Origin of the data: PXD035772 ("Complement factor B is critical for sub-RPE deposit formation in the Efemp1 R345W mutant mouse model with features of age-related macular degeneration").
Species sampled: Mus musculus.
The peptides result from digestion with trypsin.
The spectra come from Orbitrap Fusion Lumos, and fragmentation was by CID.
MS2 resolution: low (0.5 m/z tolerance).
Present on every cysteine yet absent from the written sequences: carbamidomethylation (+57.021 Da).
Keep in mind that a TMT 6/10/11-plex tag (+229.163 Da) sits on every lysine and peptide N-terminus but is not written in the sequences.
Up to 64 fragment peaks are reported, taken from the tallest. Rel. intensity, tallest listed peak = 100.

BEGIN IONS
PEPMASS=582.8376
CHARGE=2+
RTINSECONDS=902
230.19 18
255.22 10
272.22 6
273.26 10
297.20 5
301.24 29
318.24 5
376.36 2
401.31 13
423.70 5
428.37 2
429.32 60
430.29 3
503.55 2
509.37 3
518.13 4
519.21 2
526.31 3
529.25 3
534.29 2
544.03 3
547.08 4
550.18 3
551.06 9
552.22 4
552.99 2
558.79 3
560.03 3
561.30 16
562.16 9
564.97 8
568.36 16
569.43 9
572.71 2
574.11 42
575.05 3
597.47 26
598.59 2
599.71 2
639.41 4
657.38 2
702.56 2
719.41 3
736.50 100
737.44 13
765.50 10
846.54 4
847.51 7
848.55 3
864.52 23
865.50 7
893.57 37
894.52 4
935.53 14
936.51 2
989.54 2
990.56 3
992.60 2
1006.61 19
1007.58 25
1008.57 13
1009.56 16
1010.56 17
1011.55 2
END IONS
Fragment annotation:
y7	736.50
b2	429.32
p-H2O 2+	574.11
b7	893.57
b1	301.24
b4	597.47
y8	864.52
y5	568.36
y7 M+1	737.44
a2	401.31
y2-NH3	255.22
b6	765.50
a1	273.26
y8-NH3	847.51
y8 M+1	865.50
y2	272.22
y6	639.41
b7 M+1	894.52
y8-H2O	846.54
b8	990.56
b3	526.31
y7-NH3	719.41
b3-NH3	509.37
y8-NH3 M+1	848.55
b2 M+1	430.29
b4 M+1	598.59
Best candidate: AQPAPAQPR
ID confidence: secure, 99%
PTMs: only the fixed ones
Calculated monoisotopic mass: 1163.6614 Da
Share of listed intensity explained: 64%
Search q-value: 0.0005
From protein: Egl nine homolog 1 (Egln1, Q91YE3)
Position in protein: 66-74
Measured neutral mass: 1163.661 Da
Order taken from the database: P5-A6